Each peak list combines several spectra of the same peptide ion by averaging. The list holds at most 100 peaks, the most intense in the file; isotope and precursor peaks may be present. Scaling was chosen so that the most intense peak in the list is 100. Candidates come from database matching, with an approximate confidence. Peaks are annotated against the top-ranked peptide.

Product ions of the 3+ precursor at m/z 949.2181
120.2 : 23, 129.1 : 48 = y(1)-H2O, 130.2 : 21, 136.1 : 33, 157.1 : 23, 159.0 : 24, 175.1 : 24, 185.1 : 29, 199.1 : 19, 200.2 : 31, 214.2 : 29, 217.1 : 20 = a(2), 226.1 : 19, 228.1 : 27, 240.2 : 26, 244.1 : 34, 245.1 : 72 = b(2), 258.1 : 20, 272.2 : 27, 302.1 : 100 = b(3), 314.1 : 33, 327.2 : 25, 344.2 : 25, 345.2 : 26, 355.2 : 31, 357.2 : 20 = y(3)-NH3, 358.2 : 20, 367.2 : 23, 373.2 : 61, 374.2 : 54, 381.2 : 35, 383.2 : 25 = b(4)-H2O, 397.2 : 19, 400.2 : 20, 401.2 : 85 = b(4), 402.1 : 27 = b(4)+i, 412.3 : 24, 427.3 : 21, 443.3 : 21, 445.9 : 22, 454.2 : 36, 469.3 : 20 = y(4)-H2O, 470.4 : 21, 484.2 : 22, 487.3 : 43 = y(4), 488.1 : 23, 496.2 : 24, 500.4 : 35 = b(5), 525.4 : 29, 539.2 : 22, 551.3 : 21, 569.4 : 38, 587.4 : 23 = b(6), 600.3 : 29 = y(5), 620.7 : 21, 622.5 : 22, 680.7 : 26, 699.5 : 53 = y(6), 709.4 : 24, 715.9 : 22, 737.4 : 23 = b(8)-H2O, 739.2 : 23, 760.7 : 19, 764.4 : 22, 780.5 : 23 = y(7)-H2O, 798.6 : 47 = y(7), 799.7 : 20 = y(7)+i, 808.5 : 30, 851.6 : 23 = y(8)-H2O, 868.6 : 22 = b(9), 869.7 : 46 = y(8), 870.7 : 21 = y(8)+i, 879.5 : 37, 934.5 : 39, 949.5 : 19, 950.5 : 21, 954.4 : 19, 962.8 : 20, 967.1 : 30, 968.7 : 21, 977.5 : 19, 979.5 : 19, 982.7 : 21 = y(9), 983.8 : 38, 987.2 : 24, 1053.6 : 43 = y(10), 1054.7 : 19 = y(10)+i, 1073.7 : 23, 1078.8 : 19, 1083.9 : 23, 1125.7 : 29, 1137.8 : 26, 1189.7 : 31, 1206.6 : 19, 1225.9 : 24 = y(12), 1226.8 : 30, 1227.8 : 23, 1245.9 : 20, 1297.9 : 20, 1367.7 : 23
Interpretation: DEGVVSPALVAAAAAGAAVTAAIAVVLLNLK
ID confidence: 99%
Other possibilities: none
Formula: C128H221N33O39 | Calculated monoisotopic mass: 2844.6324 Da | Backbone bonds with an ion: 14 of 30 | Order taken from the database: D1-E2, P7-L9, V10-V19, T20-A21, L28-K31

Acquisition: Sample from Zea mays. Fragmentation mode: HCD. Fragment masses are of low resolution, good to about 0.5 m/z.